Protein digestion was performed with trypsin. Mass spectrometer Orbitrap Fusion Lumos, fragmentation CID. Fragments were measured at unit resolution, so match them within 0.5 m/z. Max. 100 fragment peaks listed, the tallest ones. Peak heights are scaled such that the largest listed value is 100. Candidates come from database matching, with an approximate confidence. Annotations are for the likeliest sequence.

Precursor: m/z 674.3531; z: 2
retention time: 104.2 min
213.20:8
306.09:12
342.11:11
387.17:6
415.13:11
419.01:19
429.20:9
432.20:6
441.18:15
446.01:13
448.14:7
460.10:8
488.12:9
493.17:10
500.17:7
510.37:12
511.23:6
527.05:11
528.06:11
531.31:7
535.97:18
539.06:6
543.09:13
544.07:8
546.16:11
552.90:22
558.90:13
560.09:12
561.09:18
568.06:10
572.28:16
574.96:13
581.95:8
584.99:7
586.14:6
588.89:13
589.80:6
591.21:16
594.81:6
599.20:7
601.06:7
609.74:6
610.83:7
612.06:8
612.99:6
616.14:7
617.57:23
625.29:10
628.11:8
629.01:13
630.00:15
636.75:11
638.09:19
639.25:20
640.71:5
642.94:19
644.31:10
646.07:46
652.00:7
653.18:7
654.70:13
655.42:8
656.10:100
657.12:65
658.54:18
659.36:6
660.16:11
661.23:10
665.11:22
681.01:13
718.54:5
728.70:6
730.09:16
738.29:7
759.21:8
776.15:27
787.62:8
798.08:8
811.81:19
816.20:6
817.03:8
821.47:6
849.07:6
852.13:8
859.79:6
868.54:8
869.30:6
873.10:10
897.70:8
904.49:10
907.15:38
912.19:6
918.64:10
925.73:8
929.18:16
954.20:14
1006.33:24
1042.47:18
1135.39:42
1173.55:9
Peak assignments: 306.09 -> y(2); 419.01 -> y(3); 776.15 -> y(6); 907.15 -> y(7); 1006.33 -> y(8); 1135.39 -> y(9); 213.20 -> b(2); 342.11 -> b(3); 441.18 -> b(4); 572.28 -> b(5); 816.20 -> b(7); 929.18 -> b(8); 1042.47 -> b(9); 1173.55 -> b(10); 759.21 -> y(6)-NH3; 798.08 -> b(7)-H2O; 665.11 -> parent-H2O²⁺
Potential peptides:
- LVEVMDELLMR: 99%
Mods: none
Calculated mass: 1346.6938 Da
Mass error: -1.6 ppm
Intensity explained: 23%
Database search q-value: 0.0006
Neutral mass: 1346.692 Da
Stretches of unproven order: L1-V2, D6-E7